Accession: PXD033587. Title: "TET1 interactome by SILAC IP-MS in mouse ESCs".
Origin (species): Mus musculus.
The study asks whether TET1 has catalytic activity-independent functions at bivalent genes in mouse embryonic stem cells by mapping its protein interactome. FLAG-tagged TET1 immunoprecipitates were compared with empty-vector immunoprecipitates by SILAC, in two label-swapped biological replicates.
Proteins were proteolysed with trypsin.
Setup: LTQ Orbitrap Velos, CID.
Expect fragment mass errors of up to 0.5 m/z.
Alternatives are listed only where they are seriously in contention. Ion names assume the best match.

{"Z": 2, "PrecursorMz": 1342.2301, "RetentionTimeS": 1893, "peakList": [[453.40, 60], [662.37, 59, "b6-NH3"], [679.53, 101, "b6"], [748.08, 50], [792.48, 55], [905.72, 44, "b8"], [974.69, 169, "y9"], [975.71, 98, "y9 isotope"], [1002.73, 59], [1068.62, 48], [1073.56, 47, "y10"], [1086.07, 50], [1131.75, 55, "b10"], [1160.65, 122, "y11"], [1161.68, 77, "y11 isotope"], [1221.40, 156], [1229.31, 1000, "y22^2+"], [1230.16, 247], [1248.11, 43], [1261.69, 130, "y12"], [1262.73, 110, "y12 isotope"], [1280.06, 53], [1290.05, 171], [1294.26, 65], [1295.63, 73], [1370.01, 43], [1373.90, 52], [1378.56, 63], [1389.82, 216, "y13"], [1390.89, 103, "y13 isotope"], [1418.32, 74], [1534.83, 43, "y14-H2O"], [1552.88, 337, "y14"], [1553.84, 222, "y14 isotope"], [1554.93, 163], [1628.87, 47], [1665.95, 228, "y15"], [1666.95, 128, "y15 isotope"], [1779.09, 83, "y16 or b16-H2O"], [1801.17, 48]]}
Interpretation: ILPQINPELLYQTSVSSQSFSPVK[+8.0142] [90%]
Mods: a heavy SILAC label on K24
Elemental formula: C116[13C]6H195N27[15N]2O38
Calculated mass: 2682.4360 Da
Precursor error: +3.6 ppm
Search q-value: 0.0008
Source protein: MORC family CW-type zinc finger protein 3 (Morc3, F7BJB9)
Residues: 485-508
Organism: Mus musculus
Order taken from the database: P3-N6, P7-E8, S16-K24